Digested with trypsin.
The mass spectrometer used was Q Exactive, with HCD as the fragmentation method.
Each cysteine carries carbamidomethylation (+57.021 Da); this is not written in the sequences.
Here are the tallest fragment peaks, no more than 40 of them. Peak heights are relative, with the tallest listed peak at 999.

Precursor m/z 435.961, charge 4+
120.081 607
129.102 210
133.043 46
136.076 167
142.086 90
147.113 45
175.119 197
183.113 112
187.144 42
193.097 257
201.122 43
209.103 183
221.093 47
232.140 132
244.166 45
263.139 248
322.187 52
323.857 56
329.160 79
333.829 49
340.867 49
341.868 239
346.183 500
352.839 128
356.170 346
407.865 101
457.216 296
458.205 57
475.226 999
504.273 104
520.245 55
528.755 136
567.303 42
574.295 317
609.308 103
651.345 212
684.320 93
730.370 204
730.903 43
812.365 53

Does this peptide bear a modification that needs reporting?
Yes (a diglycine remnant of ubiquitin on K6).

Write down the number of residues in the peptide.
14 amino acid residues.

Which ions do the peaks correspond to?
120.081 imm F, 133.043 imm C(cam), 175.119 y1, 209.103 AH internal, 232.140 y2, 329.160 y3-17, 346.183 y3, 356.170 b3, 457.216 y4-18, 475.226 y4, 520.245 b8(2+), 574.295 y5

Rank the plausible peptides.
FAHPPK[+114.0429]SCQVENGR [0.99]